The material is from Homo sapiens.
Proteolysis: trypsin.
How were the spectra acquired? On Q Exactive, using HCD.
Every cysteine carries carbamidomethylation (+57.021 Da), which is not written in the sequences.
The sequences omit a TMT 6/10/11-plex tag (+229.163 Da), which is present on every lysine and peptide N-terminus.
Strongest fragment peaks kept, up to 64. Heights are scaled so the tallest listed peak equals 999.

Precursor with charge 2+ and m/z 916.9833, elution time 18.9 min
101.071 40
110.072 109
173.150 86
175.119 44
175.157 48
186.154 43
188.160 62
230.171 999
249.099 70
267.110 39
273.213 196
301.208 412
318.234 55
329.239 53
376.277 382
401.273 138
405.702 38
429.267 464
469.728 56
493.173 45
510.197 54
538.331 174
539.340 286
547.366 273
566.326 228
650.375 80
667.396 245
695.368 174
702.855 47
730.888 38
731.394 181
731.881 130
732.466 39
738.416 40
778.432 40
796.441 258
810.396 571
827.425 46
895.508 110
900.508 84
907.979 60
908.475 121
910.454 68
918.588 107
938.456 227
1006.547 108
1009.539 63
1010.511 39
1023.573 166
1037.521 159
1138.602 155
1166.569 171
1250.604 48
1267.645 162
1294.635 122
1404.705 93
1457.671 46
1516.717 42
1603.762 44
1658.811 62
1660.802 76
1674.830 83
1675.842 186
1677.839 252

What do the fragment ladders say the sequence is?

Precursor: m/z 916.9833; charge: 2+; neutral mass: 1831.952 Da.

y ions, from the C-terminus, starting at water plus a proton (19.018):
y1 376.277: +357.259 = K(+229.16)
y2 539.340: +163.063 = Y
y3 667.396: +128.056 = Q
y4 796.441: +129.045 = E
y5 895.508: +99.067 = V
y6 1023.573: +128.065 = Q
y7 1138.602: +115.029 = D
y8 1267.645: +129.043 = E
y9 1404.705: +137.060 = H
The gap from the last y ion to the whole peptide (MH+) is 428.25, which corresponds to possibly A + Q, after taking off the terminal +229.16

With a proton (1.007) as the starting point, the b ladder from the N-terminus reads:
b1 301.208: +300.201 = A with the terminal +229.16
b2 429.267: +128.059 = Q
b3 566.326: +137.059 = H
b4 695.368: +129.042 = E
b5 810.396: +115.028 = D
b6 938.456: +128.060 = Q
b7 1037.521: +99.065 = V
b8 1166.569: +129.048 = E
b9 1294.635: +128.066 = Q
Gap from the last b ion to MH+ - H2O: 520.31 = possibly K(+229.16) + Y

AQHEDQVEQYK matches; calculated mass 1831.947 Da.

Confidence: very strong, 99%
Peak identities: 230.171 cleaved tag | 810.396 b5 | 429.267 b2 | 301.208 b1 | 376.277 y1 | 539.340 y2 | 796.441 y4 | 667.396 y3 | 566.326 b3 | 938.456 b6 | 273.213 a1 | 695.368 b4 | 538.331 a3 | 1166.569 b8 | 1023.573 y6 | 1267.645 y8 | 1037.521 b7 | 1138.602 y7 | 401.273 a2 | 1294.635 b9 | 908.475 prec-NH3++ | 895.508 y5 | 110.072 imm. H | 1006.547 y6-NH3 | 1404.705 y9 | 650.375 y3-NH3 | 249.099 HE-H2O internal | 910.454 a6 | 907.979 prec-H2O++ | 469.728 b6++ | 510.197 QHED internal | 1250.604 y8-NH3 | 702.855 y9++ | 1457.671 b10 | 778.432 y4-H2O | 101.071 imm. Q | 267.110 HE internal | 405.702 b5++